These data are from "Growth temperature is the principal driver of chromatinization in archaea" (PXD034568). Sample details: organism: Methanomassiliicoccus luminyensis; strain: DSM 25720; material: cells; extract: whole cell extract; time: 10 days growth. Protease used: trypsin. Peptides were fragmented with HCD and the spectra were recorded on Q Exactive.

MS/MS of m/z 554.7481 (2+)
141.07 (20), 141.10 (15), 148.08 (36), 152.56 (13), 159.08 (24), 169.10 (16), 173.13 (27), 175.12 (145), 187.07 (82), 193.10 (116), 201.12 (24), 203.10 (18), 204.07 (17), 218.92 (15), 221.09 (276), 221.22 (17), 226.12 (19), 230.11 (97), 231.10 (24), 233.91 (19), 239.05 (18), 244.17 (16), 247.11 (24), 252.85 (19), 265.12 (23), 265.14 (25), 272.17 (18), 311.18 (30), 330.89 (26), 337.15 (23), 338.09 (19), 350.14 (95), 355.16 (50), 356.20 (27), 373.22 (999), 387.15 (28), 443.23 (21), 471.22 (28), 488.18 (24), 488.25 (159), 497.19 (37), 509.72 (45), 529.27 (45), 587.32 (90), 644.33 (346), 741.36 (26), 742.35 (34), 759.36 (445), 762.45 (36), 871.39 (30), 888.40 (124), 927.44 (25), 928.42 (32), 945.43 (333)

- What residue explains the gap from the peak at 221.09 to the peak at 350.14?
  That is a gap of 129.05, so it matches glutamate (E) (residue mass 129.04).

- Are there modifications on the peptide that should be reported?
  The answer is no.

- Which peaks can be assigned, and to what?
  [(159.08, "int GE-CO"), (175.12, "y1"), (187.07, "int GE"), (193.10, "a2"), (221.09, "b2"), (350.14, "b3"), (356.20, "y3-NH3"), (373.22, "y3"), (471.22, "y4-NH3"), (488.25, "y4"), (587.32, "y5"), (644.33, "y6"), (741.36, "y7-H2O"), (742.35, "y7-NH3"), (759.36, "y7"), (871.39, "y8-NH3"), (888.40, "y8"), (928.42, "y9-NH3"), (945.43, "y9")]

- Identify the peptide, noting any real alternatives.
  YGEDGVDPTR [near certain]

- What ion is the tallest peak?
  Ion y3 is the peak at m/z 373.22: the last 3 residues (PTR), charge 1+.

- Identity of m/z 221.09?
  m/z: 221.09 | Ion: b2 | Description: the first 2 residues (YG), charge 1+